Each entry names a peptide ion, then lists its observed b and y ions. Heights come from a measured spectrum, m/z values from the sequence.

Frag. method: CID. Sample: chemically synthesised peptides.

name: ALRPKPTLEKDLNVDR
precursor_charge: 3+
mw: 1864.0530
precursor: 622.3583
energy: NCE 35
mass: [175.1190, 185.1284, 195.1108, 252.1323, 290.1459, 332.2187, 341.2296, 366.1878, 382.7425, 389.2143, 430.2352, 438.2823, 439.2845, 494.7565, 503.2572, 503.8058, 551.2986, 566.3773, 567.8533, 616.3413, 625.3668, 650.3488, 663.4301, 681.9088, 714.3963, 731.3682, 738.9303, 762.9227, 764.4777, 788.4645, 840.9732, 845.9780, 859.4632, 877.5618, 897.5153, 988.5058, 1006.6044, 1101.5898, 1134.6993, 1202.6376, 1249.7263, 1299.6903, 1362.8103]
intensity: [12, 16, 5, 2, 19, 14, 119, 15, 20, 37, 117, 23, 40, 50, 117, 121, 92, 215, 261, 999, 7, 57, 18, 118, 32, 719, 82, 50, 38, 73, 188, 458, 179, 82, 8, 89, 114, 11, 3, 3, 1, 5, 1]
assignment: ["y(1)", "b(2)", "y(3) 2+", "y(4) 2+", "y(2)", "b(6) 2+", "b(3)", "y(6) 2+", "b(7) 2+", "y(3)", "y(7) 2+", "b(4)", "b(8) 2+", "y(8) 2+", "y(4)", "b(9) 2+", "y(9) 2+", "b(5)", "b(10) 2+", "y(5)", "b(11) 2+", "y(11) 2+", "b(6)", "b(12) 2+", "y(12) 2+", "y(6)", "b(13) 2+", "y(13) 2+", "b(7)", "b(14) 2+", "y(14) 2+", "b(15) 2+", "y(7)", "b(8)", "y(15) 2+", "y(8)", "b(9)", "y(9)", "b(10)", "y(10)", "b(11)", "y(11)", "b(12)"]

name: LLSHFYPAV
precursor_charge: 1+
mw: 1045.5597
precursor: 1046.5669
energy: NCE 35
mass: [449.2395, 451.2664, 596.3079, 598.3348, 733.3668, 761.3981, 820.3988, 858.4509, 929.4880, 933.4828]
intensity: [19, 21, 10, 198, 207, 999, 40, 27, 131, 5]
assignment: ["y(4)", "b(4)", "y(5)", "b(5)", "y(6)", "b(6)", "y(7)", "b(7)", "b(8)", "y(8)"]

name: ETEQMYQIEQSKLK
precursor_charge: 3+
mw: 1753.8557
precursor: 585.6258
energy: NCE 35
mass: [231.0975, 260.1969, 302.1949, 360.1401, 366.7162, 388.2918, 423.2582, 475.3239, 487.2875, 488.1987, 568.8192, 603.3824, 619.2392, 634.3394, 698.3687, 732.4250, 748.3403, 762.8900, 782.3026, 813.4138, 845.5091, 910.3611, 973.5677, 1023.4452, 1136.6310, 1267.6715]
intensity: [7, 8, 17, 5, 67, 5, 81, 9, 253, 6, 999, 8, 2, 979, 714, 7, 5, 208, 1, 12, 3, 4, 1, 5, 1, 1]
assignment: ["b(2)", "y(2)", "y(5) 2+", "b(3)", "y(6) 2+", "y(3)", "y(7) 2+", "y(4)", "y(8) 2+", "b(4)", "y(9) 2+", "y(5)", "b(5)", "y(10) 2+", "y(11) 2+", "y(6)", "b(12) 2+", "y(12) 2+", "b(6)", "y(13) 2+", "y(7)", "b(7)", "y(8)", "b(8)", "y(9)", "y(10)"]